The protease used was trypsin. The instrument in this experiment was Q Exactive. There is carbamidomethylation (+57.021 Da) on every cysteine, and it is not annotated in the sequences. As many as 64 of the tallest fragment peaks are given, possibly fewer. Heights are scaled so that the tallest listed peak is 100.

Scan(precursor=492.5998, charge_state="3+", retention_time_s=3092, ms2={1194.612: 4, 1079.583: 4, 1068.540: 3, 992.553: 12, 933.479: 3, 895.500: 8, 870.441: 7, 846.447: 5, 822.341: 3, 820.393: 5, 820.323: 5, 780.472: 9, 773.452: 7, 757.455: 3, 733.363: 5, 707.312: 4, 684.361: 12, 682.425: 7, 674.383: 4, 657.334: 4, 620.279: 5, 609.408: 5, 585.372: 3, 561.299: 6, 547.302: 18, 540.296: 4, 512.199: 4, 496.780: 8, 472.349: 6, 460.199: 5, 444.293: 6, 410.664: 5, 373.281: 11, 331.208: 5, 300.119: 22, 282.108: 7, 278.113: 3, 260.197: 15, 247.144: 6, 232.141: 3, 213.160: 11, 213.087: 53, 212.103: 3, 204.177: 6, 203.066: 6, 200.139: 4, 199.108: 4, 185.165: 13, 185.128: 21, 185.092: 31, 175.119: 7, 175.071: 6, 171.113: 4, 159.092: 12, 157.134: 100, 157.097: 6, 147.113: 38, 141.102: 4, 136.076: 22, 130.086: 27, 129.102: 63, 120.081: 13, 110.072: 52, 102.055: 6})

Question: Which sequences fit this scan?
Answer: ALPDSPDGNHVLLK
Posterior probability: 99%

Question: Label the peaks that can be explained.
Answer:
110.072: immonium H
129.102: y1-H2O
130.086: y1-NH3
147.113: y1
157.097: internal SP-CO
157.134: a2
175.071: internal DS-CO
185.092: internal SP
185.128: b2
185.165: internal VL-CO
203.066: internal DS
213.087: internal PD
213.160: internal VL
260.197: y2
282.108: internal PDS-H2O
300.119: internal PDS
373.281: y3
472.349: y4
496.780: y9 2+
512.199: internal PDSPD
540.296: y10 2+
609.408: y5
620.279: internal PDGNHV
780.472: y7
895.500: y8
992.553: y9
1079.583: y10
1194.612: y11

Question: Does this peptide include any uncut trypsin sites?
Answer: None were missed.

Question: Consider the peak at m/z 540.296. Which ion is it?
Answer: The ion observed at m/z 540.296 is y10 2+. It represents the last 10 residues (SPDGNHVLLK), charge 2+.

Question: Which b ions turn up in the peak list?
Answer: b2.

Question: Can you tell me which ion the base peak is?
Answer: Ion: a2. m/z: 157.134. Corresponds to the first 2 residues (AL), charge 1+, minus CO.